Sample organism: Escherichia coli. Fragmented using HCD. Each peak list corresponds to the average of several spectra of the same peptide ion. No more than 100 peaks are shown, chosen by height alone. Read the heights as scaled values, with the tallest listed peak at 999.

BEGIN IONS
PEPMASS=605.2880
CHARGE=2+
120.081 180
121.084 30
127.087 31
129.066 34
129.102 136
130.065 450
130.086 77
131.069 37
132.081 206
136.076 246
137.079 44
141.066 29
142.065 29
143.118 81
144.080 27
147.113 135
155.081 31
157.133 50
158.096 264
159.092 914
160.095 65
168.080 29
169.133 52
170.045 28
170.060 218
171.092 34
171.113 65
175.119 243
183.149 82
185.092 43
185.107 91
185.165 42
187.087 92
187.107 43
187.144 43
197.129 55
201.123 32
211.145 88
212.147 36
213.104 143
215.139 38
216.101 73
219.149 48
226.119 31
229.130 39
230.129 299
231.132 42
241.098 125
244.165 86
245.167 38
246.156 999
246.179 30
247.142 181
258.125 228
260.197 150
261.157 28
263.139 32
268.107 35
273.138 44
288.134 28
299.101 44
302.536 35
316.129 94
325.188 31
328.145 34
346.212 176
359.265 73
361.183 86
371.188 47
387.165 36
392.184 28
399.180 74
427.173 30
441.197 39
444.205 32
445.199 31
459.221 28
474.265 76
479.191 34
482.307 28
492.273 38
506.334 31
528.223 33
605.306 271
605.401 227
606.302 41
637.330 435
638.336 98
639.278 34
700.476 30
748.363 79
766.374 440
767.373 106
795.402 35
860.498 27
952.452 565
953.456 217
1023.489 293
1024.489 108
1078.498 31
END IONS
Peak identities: 175.119 y1 +R | 246.156 y2 +A | 361.183 y3 +D | 474.265 y4 +I | 637.330 y5 +Y | 766.374 y6 +E | 952.452 y7 +W | 1023.489 y8 +A | 258.125 b2 +WA | 444.205 b3 +W | 229.130 y2-NH3 | 748.363 y6-H2O | 230.129 a2 | 288.134 int WE-CO | 316.129 int WE | 387.165 int AWE | 392.184 int YID | 479.191 int WEY | 136.076 Imm-Y | 159.092 Imm-W | 137.079 Imm-Y+i | 160.095 Imm-W+i | 231.132 a2+i | 638.336 y5+i | 767.373 y6+i | 953.456 y7+i | 1024.489 y8+i
Peptide matches:
#1 WAWEYIDAR	0.99
Molecular formula: C58H76N14O15; Backbone bonds with an ion: 8 of 8; Residues whose order the peaks leave open: none